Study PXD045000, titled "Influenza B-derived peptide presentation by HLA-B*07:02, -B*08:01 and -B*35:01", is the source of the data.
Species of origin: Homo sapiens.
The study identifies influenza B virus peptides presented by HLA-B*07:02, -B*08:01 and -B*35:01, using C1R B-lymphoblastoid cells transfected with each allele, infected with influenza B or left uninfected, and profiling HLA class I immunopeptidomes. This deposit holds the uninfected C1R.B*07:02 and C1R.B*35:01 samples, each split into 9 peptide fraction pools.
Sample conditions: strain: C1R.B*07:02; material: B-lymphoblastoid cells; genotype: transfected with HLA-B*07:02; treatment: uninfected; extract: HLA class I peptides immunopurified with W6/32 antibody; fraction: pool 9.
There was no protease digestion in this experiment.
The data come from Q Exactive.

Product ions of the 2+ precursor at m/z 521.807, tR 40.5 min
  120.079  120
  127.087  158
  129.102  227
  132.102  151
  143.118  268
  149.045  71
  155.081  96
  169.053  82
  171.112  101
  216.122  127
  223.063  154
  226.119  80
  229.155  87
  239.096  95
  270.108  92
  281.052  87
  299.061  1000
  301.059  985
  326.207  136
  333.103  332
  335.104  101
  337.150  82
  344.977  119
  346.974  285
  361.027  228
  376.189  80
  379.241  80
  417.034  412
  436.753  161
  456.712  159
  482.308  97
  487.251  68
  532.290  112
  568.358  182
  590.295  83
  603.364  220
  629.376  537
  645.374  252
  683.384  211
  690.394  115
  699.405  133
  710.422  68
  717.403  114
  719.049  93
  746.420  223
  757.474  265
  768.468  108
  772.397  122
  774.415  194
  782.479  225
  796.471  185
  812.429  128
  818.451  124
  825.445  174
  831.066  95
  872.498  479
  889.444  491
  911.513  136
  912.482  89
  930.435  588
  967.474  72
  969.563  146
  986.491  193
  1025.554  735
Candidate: GLDKFRPPL (99%)
Calculated monoisotopic mass: 1041.5971 Da
Matched intensity: 21%
Source protein: WD repeat-containing protein 7 (WDR7, Q9Y4E6)
Location: 1000-1008
Organism: Homo sapiens
Neutral mass: 1041.599 Da
Order not fixed by the main ion series: G1-L2
Fragment annotation:
120.079 → imm(F)
132.102 → y1
143.118 → a2
171.112 → b2
229.155 → y2
326.207 → y3
379.241 → y6^2
436.753 → y7^2
482.308 → y4
629.376 → y5
717.403 → b6
757.474 → y6
872.498 → y7
911.513 → b8